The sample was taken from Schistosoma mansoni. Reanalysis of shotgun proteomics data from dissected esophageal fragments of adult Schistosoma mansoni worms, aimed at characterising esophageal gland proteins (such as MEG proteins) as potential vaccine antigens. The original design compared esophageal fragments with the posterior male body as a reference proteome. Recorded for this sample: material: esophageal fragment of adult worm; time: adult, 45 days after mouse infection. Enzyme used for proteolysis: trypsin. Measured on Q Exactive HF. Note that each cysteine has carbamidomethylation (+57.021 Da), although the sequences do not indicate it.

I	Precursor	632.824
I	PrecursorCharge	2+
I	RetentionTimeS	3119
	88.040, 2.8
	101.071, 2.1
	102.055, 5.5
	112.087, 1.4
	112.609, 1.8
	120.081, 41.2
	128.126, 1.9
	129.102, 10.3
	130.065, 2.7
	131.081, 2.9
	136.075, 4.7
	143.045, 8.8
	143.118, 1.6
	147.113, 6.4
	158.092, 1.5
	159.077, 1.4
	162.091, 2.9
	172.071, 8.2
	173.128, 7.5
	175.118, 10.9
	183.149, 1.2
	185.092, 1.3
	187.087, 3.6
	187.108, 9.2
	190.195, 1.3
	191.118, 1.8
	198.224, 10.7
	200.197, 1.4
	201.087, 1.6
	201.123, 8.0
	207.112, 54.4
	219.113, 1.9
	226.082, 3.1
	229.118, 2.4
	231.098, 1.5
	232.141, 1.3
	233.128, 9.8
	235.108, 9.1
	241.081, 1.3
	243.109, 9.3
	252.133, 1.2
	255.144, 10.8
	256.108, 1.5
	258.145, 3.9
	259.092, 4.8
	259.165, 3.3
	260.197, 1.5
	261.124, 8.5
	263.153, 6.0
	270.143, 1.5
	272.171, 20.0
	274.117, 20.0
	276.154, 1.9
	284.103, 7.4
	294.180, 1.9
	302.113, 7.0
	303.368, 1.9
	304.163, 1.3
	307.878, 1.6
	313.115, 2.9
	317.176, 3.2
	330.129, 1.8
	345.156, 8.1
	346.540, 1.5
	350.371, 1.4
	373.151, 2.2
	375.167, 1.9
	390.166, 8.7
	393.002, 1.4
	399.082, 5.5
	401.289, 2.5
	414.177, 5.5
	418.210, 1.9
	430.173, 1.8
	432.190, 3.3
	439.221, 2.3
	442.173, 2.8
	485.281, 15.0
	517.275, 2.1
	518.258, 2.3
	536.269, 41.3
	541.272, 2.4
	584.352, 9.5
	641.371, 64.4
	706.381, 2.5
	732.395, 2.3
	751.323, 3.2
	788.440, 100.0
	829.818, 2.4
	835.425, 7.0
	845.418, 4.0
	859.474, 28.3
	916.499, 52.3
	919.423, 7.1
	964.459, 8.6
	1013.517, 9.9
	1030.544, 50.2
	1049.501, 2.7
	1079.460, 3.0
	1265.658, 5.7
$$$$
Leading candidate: SFNGAFGVNVPR, probability 0.99
Calculated monoisotopic mass: 1263.6360 Da
Cleavages seen: 9 of 11
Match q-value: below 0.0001
Protein's organism: Schistosoma mansoni
Precursor neutral mass: 1263.633 Da
Order not fixed by the main ion series: S1-F2, N9-V10
Annotated peaks:
m/z 788.440: y7
m/z 641.371: y6
m/z 207.112: a2
m/z 916.499: y9
m/z 1030.544: y10
m/z 120.081: immonium F
m/z 859.474: y8
m/z 272.171: y2
m/z 485.281: y4
m/z 175.118: y1
m/z 255.144: y2-NH3
m/z 1013.517: y10-NH3
m/z 584.352: y5
m/z 243.109: internal NGA
m/z 235.108: b2
m/z 172.071: internal NG
m/z 418.210: internal FGVN
m/z 219.113: internal AF
m/z 191.118: internal AF-CO
m/z 158.092: y1-NH3
m/z 112.087: immonium R-NH3
m/z 304.163: internal FGV